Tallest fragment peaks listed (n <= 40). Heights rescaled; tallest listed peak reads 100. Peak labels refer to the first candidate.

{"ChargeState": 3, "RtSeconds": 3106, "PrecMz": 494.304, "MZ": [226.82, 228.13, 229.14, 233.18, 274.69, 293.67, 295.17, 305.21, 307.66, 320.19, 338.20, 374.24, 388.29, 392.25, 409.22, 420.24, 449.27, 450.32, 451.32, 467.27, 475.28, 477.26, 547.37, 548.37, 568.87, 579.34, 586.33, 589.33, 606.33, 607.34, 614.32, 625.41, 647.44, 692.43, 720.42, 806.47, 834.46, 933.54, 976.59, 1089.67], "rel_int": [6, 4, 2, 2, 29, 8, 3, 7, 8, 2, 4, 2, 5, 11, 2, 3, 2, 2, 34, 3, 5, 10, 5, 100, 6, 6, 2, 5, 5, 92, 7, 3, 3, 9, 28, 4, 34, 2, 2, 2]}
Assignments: y1 = 451.32 | y2 = 548.37 | y2(2+) = 274.69 | y3 = 647.44 | b1 = 392.25 | b3 = 607.34 | b4 = 720.42 | b5 = 834.46 | b6 = 933.54 | b2-H2O = 475.28 | b3-H2O = 589.33 | a3 = 579.34 | a4 = 692.43 | a5 = 806.47 | internal NI = 228.13 | tag ion = 305.21
Possible peptides:
#1 [+304.2071]-STNINVPK[+304.2071]	0.99
Mods: a TMTpro tag on the N-terminus and a TMTpro tag on K8; Formula: C53[13C]14H115N13[15N]4O19; Share of listed intensity explained: 79%; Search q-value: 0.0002; Protein: PLD phosphodiesterase domain-containing protein (Bd1257, Q6MNJ6); Measured neutral mass: 1479.890 Da

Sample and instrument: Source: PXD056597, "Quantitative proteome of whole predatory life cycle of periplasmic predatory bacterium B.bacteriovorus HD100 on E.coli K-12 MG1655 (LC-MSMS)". Origin (species): Bdellovibrio bacteriovorus HD100. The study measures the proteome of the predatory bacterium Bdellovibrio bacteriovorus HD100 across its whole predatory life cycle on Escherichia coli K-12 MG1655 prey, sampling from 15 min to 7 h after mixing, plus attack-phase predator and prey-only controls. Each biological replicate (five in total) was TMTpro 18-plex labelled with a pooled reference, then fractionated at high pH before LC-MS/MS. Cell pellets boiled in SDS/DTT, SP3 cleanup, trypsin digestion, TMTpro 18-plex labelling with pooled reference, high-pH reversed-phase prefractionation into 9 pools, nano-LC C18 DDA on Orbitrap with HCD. Conditions of this sample: strain: HD100 and K-12 MG1655; material: cell pellet; genotype: wild type; medium: Ca/HEPES buffer. Protein digestion was performed with trypsin. These spectra were measured on Orbitrap Fusion Lumos.